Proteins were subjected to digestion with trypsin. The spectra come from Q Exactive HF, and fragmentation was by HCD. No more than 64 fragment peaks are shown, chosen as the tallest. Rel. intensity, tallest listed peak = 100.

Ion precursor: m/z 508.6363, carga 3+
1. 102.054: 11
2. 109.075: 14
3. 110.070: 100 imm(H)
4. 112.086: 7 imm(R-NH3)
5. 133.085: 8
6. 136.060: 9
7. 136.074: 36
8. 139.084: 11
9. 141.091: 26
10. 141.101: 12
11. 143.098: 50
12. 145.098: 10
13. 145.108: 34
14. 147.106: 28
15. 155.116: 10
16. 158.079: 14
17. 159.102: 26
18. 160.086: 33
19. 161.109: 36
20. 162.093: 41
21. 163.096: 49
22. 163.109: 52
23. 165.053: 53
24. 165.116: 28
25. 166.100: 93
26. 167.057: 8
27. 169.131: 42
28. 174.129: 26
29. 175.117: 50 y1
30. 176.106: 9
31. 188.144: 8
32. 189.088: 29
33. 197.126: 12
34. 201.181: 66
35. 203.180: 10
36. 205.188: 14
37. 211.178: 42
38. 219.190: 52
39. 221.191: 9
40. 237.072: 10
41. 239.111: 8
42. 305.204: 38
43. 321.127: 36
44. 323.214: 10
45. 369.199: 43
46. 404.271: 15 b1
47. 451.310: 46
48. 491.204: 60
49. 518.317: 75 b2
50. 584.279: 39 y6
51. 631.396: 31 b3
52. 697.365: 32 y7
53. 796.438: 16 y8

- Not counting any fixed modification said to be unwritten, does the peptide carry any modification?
  The answer is yes: an iTRAQ 8-plex tag on the N-terminus.

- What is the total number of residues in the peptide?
  Residues: 12.

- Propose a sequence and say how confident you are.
  [iTRAQ8plex]-VNIPVIGGHTGR (confident)

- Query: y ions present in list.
  y1, y6, y7 and y8.

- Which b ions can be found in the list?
  b1, b2 and b3.